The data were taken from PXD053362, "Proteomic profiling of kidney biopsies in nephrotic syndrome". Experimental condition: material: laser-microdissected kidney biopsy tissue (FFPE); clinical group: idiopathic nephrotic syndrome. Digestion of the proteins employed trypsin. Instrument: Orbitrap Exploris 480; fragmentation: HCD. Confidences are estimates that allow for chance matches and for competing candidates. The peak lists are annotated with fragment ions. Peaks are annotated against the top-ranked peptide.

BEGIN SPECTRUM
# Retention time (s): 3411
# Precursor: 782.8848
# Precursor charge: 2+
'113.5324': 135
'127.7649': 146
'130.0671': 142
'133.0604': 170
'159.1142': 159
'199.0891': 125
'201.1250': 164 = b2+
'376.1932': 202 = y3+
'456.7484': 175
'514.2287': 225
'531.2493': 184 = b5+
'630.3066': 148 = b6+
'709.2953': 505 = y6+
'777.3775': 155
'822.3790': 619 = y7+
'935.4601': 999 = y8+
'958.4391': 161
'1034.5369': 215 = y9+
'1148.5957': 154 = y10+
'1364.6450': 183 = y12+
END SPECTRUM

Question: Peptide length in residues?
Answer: 14 residues.

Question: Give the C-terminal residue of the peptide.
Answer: Arginine, i.e. R.

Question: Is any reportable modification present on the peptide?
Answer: Nope.

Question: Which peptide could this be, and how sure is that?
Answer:
  VTDTNVILSMDNSR (firm)

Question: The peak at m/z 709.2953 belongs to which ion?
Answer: m/z 709.2953 corresponds to y6+, i.e. the last 6 residues (SMDNSR), charge 1+.

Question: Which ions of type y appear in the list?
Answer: y3, y6, y7, y8, y9, y10 and y12.